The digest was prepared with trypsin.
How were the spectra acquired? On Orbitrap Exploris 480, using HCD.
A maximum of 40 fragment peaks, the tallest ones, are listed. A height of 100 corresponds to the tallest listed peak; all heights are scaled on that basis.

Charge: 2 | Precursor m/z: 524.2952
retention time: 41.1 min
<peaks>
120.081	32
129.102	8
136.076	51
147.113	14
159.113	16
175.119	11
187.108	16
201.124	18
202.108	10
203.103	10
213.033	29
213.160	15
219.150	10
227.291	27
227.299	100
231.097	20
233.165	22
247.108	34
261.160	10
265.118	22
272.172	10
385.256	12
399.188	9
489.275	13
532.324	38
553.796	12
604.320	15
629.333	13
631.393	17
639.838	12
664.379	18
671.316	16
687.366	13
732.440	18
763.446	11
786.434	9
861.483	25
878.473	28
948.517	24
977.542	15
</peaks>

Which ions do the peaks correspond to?
  175.119 y1
  272.172 y2
  385.256 y3
  532.324 y4
  631.393 y5
  732.440 y6
  861.483 y7
  948.517 y8
  187.108 b2
  399.188 b4-H2O
  159.113 a2
  120.081 imm(F)

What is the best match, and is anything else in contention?
VSETVFLPR [very high]

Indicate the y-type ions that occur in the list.
y1, y2, y3, y4, y5, y6, y7 and y8.